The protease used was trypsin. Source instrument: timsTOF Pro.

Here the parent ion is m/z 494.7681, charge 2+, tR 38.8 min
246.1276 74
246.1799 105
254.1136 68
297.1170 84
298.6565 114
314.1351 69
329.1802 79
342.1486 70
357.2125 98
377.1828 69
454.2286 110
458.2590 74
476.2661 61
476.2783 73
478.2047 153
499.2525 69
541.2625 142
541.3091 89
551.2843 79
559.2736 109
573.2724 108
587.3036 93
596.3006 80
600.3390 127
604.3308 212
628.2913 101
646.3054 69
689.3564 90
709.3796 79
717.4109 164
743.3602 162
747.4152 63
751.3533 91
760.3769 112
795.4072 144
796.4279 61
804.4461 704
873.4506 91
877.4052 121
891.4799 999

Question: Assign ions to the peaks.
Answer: 246.1799 (y2), 254.1136 (b3-H2O), 329.1802 (int SLQ), 357.2125 (y3-H2O), 458.2590 (y4-H2O), 476.2661 (y4), 587.3036 (y5-NH3), 596.3006 (b6-H2O), 604.3308 (y5), 717.4109 (y6), 743.3602 (b7), 804.4461 (y7), 873.4506 (y8-H2O), 891.4799 (y8)

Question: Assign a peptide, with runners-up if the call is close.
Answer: PSSLQTEVK, very high